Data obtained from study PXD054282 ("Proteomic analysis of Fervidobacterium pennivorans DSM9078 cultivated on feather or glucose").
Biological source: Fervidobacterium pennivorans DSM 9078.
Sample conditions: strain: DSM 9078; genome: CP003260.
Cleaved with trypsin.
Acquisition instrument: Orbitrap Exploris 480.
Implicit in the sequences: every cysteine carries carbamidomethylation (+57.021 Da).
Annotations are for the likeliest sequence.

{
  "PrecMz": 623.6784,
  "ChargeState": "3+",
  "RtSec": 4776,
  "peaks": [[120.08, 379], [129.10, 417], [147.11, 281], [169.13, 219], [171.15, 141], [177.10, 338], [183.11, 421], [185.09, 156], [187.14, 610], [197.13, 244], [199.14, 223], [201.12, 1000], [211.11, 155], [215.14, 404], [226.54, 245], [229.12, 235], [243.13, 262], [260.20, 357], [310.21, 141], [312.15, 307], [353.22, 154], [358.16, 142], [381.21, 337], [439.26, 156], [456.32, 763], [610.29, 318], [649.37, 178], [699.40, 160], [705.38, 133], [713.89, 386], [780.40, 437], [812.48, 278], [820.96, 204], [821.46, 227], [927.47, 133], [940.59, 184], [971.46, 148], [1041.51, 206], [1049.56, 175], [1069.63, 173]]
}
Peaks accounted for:
y1 +K 147.11
y2 +L 260.20
y4 +PV 456.32
y6 +QD 699.40
y7 +I 812.48
y8 +K 940.59
y9 +E 1069.63
y11(2+) +DI 649.37
y12(2+) +E 713.89
y14(2+) +TL 820.96
b2 +EV 229.12
y1-H2O 129.10
y12-NH3(2+) 705.38
b2-H2O 211.11
b3-H2O 312.15
a2 201.12
int. PV-CO 169.13
int. TL-CO 187.14
int. PV 197.13
int. TL 215.14
int. LE 243.13
int. PVL 310.21
int. LED 358.16
y14(2+)+i 821.46
Proposed sequence: EVTLEDIEKIQDPVLK, probability 99%
Molecular formula: C83H141N19O29
Calculated mass: 1868.0143 Da
Bonds covered: 10 of 15
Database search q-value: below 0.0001
Precursor neutral mass: 1868.013 Da
Order not shown by the fragments: E1-V2, T3-L4, D6-I7, Q11-D12, P13-V14